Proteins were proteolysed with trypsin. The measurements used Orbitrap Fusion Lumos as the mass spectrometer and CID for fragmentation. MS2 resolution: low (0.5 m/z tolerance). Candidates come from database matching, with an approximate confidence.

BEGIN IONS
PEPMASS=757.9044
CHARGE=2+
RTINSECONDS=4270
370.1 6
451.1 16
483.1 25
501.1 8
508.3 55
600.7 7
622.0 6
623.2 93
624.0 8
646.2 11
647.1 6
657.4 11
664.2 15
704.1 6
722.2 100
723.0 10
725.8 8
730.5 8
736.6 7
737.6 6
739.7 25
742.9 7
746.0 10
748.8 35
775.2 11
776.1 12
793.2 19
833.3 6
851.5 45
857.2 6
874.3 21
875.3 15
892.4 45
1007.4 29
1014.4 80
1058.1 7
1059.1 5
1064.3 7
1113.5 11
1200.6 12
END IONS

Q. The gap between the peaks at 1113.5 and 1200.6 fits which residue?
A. The step is 87.1; serine (S) has residue mass 87.0 and matches it.

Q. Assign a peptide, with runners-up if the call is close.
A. SNISVYEVDGK[+304.2071] (prob. 99%)

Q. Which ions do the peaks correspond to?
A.
y1: 451.1
y2: 508.3
y3: 623.2
y4: 722.2
y5: 851.5
y6: 1014.4
y7: 1113.5
y8: 1200.6
y8²⁺: 600.7
y9²⁺: 657.4
b5: 501.1
b6: 664.2
b7: 793.2
b8: 892.4
b9: 1007.4
b10: 1064.3
y5-H2O: 833.3
b5-H2O: 483.1
b6-H2O: 646.2
b7-H2O: 775.2
b7-NH3: 776.1
b8-H2O: 874.3
p-H2O²⁺: 748.8
y3 iso1: 624.0

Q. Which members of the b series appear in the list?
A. b5, b6, b7, b8, b9 and b10.

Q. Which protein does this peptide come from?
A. Histone acetyltransferase KAT8 (KAT8, Q9H7Z6), residues 244 to 254.